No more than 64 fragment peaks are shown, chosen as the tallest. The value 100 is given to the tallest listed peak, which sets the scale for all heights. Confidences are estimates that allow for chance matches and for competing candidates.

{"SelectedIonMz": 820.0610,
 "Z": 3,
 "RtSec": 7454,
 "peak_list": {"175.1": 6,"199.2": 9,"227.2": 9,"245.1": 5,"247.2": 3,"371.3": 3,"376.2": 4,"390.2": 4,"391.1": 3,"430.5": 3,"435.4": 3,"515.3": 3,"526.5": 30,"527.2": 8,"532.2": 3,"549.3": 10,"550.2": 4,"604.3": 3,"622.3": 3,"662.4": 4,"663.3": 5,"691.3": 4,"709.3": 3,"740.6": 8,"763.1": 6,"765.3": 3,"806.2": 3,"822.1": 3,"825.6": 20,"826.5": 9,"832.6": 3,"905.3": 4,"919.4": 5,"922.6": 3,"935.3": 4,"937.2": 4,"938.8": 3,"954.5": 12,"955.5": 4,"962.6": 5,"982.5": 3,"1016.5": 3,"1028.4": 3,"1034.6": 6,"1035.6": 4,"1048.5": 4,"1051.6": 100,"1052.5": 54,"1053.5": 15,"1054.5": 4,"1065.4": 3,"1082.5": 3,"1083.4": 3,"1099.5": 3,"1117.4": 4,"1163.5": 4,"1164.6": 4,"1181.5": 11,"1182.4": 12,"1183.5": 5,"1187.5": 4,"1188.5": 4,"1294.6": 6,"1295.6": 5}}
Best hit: VFIM[+15.9949]DSC[+125.0477]DELIPEYLNFIR
Confidence: secure, 99%
Other candidates: -
Share of listed intensity explained: 59%
Cleavages seen: 12 of 18
Order taken from the database: V1-F2, I3-D5, C7-E9, F17-I18
Ion assignments:
175.1 y1
247.2 b2
435.4 y3
526.5 y8++
549.3 y4
550.2 y4 iso1
604.3 b5-H2O
622.3 b5
662.4 y5
691.3 b6-H2O
709.3 b6
825.6 y6
826.5 y6 iso1
954.5 y7
1051.6 y8
1052.5 y8 iso1
1163.5 b9-H2O
1181.5 b9
1294.6 b10
1295.6 b10 iso1

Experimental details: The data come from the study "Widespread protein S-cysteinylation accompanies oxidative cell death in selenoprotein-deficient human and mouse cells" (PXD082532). The study covers Homo sapiens and Mus musculus. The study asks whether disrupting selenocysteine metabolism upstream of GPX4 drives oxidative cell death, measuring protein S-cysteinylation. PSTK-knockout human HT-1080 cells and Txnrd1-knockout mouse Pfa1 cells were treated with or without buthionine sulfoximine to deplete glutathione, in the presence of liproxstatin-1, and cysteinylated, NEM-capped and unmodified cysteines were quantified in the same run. Sample conditions: extract: in-gel tryptic digest. The proteins had been digested by trypsin. Recorded with HCD fragmentation (instrument: Orbitrap Fusion Lumos). Low-resolution MS/MS; allow 0.5 m/z on fragment masses.